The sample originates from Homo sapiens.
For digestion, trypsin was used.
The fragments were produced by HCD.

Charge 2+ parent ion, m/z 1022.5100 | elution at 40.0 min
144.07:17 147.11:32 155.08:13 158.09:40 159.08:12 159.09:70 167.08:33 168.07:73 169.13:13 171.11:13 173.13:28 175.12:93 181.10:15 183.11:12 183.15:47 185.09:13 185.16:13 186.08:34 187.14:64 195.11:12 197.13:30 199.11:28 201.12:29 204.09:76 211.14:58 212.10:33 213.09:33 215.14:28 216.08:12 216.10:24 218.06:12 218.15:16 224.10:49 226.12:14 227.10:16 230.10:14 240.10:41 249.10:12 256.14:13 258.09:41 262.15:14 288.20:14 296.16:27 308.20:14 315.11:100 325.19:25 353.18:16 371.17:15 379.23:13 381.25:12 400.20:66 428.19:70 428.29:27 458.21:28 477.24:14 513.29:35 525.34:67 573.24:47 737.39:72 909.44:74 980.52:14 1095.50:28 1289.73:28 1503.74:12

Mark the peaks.
y1 = 175.12, y4 = 477.24, y6 = 737.39, y8 = 909.44, y10 = 1095.50, y14 = 1503.74, b2 = 211.14, b3 = 371.17, b4 = 428.19, y1-NH3 = 158.09, a2 = 183.15, a4 = 400.20, internal PPT = 296.16, internal LPP = 308.20, internal PC[Carbamidomethyl]G = 315.11

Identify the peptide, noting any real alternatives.
IPC[Carbamidomethyl]GLPPTIAN[Deamidated]GDFISTNR
Match probability: 99%